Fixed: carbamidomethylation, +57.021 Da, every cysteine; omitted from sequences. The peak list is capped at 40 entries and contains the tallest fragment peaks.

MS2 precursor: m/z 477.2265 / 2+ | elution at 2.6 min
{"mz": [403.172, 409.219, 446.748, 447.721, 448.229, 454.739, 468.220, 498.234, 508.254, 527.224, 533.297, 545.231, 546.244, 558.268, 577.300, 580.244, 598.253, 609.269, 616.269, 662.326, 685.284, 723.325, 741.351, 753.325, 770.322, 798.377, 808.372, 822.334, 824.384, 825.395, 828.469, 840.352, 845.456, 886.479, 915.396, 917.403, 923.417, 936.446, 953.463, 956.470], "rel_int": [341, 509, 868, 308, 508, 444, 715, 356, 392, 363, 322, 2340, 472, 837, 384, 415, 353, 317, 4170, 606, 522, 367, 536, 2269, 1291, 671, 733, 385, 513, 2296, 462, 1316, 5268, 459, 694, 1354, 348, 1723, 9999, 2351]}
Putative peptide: LSHASSSAGH (prob. 0.99)
Molecular formula: C38H60N14O15; Precursor mass error: +2.3 ppm; Explained intensity: 27%; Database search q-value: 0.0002; Measured neutral mass: 952.438 Da; Order taken from the database: S5-A8
Ion assignments: 616.269 y7 | 545.231 y6 | 753.325 y8 | 840.352 y9 | 468.220 prec-H2O++ | 798.377 b9 | 741.351 b8 | 409.219 b4 | 527.224 y6-H2O | 598.253 y7-H2O

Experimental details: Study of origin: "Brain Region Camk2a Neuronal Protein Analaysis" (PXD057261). Sample: Mus musculus. Conditions of this sample: extract: BONCAT-labelled protein enrichment (DBCO beads). Protease for the digest: trypsin. Data acquired on timsTOF Pro.